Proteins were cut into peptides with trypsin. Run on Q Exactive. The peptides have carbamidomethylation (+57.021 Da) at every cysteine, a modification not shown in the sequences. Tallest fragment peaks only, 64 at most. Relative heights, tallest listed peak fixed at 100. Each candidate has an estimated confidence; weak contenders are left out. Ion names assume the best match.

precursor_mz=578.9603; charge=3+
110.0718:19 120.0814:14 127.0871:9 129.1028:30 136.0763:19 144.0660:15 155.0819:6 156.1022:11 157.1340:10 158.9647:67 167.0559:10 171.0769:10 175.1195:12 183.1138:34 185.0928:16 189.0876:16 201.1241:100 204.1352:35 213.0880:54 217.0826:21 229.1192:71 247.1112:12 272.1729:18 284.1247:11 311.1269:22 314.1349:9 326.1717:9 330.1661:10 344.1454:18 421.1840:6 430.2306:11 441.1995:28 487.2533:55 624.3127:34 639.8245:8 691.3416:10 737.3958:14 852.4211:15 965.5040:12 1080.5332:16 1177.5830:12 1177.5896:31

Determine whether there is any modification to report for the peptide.
No modifications to list.

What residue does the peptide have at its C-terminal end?
Lysine, symbol K.

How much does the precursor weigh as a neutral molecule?
Computed: 1733.859 Da. Method: (m/z − 1.00728) × 3.

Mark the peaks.
204.14	y2 +GK
430.23	y4 +PE
487.25	y5 +G
624.31	y6 +H
737.40	y7 +I
852.42	y8 +D
965.50	y9 +I
1080.53	y10 +D
1177.58	y11 +P
639.82	y12(2+) +T
229.12	b2 +LD
129.10	y1-H2O
201.12	a2
127.09	int. GP-CO
155.08	int. GP
185.09	int. PD-CO
189.09	int. DT-CO
213.09	int. PD
217.08	int. DT
284.12	int. GPE
314.13	int. DTP
326.17	int. PDI
330.17	int. IDT
344.15	int. DID
421.18	int. HGPE
441.20	int. PDID
691.34	int. PDIDIH
110.07	imm(H)

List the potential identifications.
LDIDTPDIDIHGPEGK
Probability correct: 99%

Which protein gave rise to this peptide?
AHNAK nucleoprotein (AHNAK, A0A3Q2HJF2), residues 4549 to 4564.

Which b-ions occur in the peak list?
b2.

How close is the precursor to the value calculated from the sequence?
Calc. m/z 578.9563, error +6.8 ppm.

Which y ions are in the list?
y2, y4, y5, y6, y7, y8, y9, y10, y11 and y12.